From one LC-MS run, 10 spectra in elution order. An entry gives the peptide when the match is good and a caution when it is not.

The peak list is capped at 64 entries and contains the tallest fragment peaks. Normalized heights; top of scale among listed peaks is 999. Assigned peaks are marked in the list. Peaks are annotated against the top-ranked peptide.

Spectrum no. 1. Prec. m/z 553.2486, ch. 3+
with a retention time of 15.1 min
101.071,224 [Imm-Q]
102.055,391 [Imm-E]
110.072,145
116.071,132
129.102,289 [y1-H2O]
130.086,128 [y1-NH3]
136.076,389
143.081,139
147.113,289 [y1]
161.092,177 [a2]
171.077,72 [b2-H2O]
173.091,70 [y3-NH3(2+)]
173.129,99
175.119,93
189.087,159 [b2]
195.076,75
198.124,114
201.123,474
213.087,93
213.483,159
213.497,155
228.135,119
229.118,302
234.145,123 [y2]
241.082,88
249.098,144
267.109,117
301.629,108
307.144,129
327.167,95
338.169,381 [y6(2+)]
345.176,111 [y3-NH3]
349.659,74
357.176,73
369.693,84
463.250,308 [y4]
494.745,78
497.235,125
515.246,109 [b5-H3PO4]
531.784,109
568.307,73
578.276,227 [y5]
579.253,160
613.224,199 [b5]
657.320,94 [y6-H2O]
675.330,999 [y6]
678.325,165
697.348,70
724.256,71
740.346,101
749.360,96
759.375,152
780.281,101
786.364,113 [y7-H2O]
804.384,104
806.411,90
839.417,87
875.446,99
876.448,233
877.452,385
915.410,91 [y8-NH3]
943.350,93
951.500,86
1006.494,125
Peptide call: STS[+79.9663]KEIQEPDTQSK
Confidence in the match: leaning, 75%
Other possibilities: S[+79.9663]TSKEIQEPDTQSK, doubtful, 10%; another sequence or form, doubtful, 15%

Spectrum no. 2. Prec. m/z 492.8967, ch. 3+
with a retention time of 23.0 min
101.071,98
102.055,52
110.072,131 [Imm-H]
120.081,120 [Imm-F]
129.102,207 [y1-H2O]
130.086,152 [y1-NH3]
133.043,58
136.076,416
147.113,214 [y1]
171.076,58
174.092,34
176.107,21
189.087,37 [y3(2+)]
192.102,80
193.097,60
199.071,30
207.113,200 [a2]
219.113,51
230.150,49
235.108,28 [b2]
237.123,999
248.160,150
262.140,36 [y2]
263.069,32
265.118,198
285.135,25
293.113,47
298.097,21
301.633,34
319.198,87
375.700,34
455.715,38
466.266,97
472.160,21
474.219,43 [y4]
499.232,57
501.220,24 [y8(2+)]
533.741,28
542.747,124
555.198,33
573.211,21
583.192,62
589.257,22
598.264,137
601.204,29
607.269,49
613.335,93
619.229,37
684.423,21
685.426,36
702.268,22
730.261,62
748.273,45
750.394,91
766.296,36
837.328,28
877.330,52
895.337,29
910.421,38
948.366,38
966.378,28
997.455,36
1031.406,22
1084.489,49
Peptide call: SFAVAHW[+15.9949]STPDDK
Confidence in the match: tentative, 40%
Other possibilities: SFAVAH[+15.9949]WSTPDDK, doubtful, 30%; another sequence or form, doubtful, 30%

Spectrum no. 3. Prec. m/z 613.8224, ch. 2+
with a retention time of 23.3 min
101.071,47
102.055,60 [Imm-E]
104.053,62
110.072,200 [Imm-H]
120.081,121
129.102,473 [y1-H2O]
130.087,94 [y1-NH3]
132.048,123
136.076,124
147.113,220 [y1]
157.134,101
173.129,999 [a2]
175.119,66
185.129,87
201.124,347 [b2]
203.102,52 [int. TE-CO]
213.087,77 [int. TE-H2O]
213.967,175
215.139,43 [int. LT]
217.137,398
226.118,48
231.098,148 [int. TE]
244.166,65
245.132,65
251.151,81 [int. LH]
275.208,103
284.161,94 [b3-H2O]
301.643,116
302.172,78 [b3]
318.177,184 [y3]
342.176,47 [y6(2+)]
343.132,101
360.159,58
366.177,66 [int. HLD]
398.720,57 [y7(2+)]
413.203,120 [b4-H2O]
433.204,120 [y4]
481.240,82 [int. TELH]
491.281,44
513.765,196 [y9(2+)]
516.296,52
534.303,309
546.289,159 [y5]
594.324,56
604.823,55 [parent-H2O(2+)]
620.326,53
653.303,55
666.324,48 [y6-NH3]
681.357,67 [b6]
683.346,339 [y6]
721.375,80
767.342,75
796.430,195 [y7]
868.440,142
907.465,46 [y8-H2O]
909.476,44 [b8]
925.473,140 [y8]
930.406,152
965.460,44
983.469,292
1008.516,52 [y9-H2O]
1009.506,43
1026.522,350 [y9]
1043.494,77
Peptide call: SLTELHLDGNK
Confidence in the match: confident, 99%
Mass error: -0.0 ppm | Backbone bonds with an ion: 8 of 10 | Order not fixed by the main ion series: S1-L2, G9-N10

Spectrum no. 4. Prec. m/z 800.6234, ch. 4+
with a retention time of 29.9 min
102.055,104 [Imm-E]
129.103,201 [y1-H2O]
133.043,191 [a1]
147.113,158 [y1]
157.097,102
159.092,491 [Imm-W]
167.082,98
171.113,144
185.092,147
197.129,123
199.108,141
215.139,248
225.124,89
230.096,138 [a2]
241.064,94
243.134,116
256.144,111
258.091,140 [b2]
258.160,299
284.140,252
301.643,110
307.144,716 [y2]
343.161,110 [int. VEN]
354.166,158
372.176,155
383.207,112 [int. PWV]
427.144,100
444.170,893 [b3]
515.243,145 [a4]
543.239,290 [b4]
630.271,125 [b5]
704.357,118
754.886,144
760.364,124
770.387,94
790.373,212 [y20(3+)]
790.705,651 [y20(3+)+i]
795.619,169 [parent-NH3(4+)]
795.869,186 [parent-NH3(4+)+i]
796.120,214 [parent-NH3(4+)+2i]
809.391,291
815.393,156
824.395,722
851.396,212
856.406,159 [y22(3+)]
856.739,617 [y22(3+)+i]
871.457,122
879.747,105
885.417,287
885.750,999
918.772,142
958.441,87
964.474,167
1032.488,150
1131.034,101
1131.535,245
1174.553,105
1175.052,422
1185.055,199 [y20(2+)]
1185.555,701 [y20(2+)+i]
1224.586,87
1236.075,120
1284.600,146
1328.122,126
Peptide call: C[+57.0215]PWVSPTPVENC[+57.0215]PVRPREEQAVEGDC[+57.0215]K via the M+3 peak
Confidence in the match: leaning, 75%
Other possibilities: C[+57.0215]PWVSPTPVEN[+0.9840]C[+57.0215]PVRPREEQAVEGDC[+57.0215]K via the M+2 peak, doubtful, 10%; another sequence or form, doubtful, 15%

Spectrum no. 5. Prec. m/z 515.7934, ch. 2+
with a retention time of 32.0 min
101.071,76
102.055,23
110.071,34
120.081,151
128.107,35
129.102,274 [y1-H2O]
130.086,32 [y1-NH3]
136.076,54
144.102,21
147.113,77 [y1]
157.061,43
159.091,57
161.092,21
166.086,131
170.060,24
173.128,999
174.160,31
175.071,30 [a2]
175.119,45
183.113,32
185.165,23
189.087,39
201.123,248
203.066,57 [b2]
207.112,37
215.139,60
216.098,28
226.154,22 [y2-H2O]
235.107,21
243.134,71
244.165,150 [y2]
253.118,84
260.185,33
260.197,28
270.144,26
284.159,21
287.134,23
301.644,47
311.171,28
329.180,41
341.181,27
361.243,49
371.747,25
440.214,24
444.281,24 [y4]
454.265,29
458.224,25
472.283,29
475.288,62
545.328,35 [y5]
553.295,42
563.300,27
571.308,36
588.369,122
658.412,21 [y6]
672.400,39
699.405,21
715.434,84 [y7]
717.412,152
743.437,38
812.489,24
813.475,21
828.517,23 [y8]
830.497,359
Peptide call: SDLGLTSIPK
Confidence in the match: fairly confident, 90%
Mass error: +1.6 ppm | Backbone bonds with an ion: 7 of 9 | Order not fixed by the main ion series: S1-D2, S7-I8

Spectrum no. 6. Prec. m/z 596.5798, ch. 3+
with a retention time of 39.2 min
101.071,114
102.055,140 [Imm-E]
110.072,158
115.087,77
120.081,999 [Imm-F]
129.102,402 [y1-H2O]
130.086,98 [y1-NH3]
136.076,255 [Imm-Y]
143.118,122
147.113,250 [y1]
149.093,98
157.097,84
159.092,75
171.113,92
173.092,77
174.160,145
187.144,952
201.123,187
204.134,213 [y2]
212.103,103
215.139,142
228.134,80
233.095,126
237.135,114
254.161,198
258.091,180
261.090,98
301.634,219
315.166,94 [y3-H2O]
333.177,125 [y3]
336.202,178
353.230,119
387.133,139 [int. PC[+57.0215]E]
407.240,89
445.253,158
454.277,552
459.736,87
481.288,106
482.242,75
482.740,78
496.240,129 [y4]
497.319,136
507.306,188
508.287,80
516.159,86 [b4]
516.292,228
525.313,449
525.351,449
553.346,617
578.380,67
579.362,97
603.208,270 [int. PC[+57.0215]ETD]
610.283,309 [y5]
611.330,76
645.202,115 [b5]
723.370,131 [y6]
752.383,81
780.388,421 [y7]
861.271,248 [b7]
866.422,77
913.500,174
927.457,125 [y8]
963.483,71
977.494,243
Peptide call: M[+15.9949]E[-18.0106]PC[+57.0215]ETDFGLNYEGK
Confidence in the match: tentative, 40%
Other possibilities: M[+15.9949]EPC[+57.0215]E[-18.0106]TDFGLNYEGK, doubtful, 15%; ME[-18.0106]P[+15.9949]C[+57.0215]ETDFGLNYEGK, doubtful, 15%; M[+15.9949]EPC[+57.0215]ET[-18.0106]DFGLNYEGK, doubtful, 10%; another sequence or form, doubtful, 20%

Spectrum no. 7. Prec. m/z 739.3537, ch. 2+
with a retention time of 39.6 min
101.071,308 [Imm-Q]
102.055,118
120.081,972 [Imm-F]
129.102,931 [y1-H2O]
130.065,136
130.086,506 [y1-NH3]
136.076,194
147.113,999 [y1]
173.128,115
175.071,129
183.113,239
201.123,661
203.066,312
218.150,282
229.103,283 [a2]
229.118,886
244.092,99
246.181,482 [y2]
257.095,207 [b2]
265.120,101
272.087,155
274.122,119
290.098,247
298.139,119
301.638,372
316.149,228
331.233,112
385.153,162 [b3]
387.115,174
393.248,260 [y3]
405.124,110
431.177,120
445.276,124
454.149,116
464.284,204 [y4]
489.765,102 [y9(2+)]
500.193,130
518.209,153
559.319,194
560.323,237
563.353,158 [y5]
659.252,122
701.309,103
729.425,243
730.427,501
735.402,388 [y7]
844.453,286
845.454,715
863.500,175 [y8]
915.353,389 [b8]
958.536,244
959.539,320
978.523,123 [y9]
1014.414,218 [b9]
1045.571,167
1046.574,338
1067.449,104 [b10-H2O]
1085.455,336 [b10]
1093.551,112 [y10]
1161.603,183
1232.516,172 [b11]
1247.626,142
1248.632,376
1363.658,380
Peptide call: C[+39.9949]LQDDKGDVAFVK
Confidence in the match: leaning, 75%
Other possibilities: another sequence or form, doubtful, 25%

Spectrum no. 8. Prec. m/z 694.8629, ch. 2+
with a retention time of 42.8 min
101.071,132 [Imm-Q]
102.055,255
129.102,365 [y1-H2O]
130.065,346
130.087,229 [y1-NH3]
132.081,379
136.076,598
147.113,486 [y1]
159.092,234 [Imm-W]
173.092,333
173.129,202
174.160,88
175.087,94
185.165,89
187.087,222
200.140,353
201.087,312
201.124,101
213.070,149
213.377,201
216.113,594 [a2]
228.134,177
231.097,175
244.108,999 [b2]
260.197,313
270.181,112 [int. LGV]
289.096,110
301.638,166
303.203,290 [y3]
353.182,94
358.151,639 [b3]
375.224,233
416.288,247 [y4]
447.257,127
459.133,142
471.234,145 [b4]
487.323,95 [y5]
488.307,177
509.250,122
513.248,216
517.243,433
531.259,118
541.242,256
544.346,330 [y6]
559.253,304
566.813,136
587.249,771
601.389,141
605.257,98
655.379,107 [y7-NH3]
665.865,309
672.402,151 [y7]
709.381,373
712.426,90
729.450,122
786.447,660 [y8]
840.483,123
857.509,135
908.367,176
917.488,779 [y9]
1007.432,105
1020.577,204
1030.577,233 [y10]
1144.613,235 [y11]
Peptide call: GWNLMNQGALGVK via the M+1 peak
Confidence in the match: confident, 99%
Backbone bonds with an ion: 10 of 12 | Order not fixed by the main ion series: G1-W2, G11-V12

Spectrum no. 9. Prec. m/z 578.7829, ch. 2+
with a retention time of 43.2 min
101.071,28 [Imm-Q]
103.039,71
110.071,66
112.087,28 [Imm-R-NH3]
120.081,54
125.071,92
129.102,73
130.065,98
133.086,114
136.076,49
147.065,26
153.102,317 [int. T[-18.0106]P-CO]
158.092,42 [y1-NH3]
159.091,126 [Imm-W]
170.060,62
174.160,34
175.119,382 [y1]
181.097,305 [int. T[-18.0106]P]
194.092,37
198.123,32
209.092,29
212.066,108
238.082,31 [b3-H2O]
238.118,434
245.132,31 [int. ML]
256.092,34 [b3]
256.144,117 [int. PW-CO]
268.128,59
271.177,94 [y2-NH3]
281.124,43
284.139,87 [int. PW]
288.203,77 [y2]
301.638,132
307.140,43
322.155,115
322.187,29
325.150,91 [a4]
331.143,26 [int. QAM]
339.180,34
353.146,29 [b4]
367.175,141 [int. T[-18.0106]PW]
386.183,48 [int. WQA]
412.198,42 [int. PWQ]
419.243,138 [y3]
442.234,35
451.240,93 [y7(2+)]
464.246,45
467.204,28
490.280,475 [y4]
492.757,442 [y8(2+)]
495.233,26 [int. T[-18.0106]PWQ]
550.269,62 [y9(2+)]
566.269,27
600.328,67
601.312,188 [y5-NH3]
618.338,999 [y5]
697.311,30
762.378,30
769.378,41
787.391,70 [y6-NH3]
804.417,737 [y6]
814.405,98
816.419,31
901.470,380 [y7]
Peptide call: GDT[-18.0106]PWQAMLR
Confidence in the match: fairly confident, 85%
Other possibilities: GD[-18.0106]TPWQAMLR, doubtful, 5%
Mass error: +1.5 ppm | Backbone bonds with an ion: 9 of 9 | Order not fixed by the main ion series: none

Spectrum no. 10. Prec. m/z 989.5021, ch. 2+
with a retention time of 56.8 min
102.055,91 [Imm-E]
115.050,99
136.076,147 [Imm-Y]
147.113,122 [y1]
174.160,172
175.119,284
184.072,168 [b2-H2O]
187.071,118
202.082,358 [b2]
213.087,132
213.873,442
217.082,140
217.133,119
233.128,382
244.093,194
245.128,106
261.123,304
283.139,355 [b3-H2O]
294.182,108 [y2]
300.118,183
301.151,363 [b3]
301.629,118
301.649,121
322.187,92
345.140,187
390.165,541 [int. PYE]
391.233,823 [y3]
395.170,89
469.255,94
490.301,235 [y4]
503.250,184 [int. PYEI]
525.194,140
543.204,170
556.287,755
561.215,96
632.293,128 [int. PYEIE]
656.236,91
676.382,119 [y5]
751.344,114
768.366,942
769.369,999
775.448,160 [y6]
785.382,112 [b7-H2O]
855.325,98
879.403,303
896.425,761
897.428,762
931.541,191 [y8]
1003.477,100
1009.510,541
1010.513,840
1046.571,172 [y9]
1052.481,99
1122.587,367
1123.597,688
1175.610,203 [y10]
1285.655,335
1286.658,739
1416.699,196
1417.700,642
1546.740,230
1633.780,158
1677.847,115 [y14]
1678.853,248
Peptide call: NSVPYEIEN[+0.9840]GVVWVPFK
Confidence in the match: confident, 99%
Mass error: +0.6 ppm | Backbone bonds with an ion: 11 of 16 | Order not fixed by the main ion series: N1-S2, P4-I7, G10-V11

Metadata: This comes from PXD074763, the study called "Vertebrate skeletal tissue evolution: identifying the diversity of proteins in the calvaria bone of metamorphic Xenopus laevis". Species sampled: Xenopus laevis. Sample details: material: calvaria bone (frontoparietal); time: stage NF60 (metamorphic tadpole). Proteins were subjected to digestion with trypsin. MS instrument: Q Exactive HF-X | fragmentation: HCD.